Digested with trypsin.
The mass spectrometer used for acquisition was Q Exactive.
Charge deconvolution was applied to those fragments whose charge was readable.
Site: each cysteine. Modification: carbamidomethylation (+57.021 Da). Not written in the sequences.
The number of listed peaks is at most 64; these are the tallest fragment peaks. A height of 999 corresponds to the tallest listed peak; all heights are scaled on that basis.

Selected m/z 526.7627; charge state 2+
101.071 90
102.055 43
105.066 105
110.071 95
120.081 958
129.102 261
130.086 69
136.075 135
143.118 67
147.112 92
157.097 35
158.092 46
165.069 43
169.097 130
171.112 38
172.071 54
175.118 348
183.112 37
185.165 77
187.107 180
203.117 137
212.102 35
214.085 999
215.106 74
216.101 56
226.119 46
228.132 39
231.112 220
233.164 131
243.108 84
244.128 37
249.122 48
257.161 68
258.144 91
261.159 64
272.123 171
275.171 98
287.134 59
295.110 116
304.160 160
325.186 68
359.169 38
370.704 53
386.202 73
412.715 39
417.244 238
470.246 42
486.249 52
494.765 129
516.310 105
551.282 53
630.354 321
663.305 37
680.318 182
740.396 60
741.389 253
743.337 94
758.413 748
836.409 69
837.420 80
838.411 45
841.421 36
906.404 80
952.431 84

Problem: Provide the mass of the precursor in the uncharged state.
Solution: M = (m/z − 1.00728) × 2 = 1051.511 Da.

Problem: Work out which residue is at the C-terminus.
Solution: That is arginine (R).

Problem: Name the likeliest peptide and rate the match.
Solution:
#1 FM(+15.99)QNVLER, probability 0.99

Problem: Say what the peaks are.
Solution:
imm Q: 101.071
imm E: 102.055
imm F: 120.081
y1-NH3: 158.092
y1: 175.118
b2-CH4SO: 231.112
int QN: 243.108
y2-NH3: 287.134
b2: 295.110
y2: 304.160
b3-CH4SO: 359.169
y6-H2O++: 370.704
y3: 417.244
precursor-CH4SO++: 494.765
y4: 516.310
y5: 630.354
y6-H2O: 740.396
y6-NH3: 741.389
y6: 758.413

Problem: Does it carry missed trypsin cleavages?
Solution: No site was missed.

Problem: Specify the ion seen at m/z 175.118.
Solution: m/z 175.118 is assigned as y1, that is, the last residue (R), charge 1+.

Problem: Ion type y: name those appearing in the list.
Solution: y1, y2, y3, y4, y5 and y6.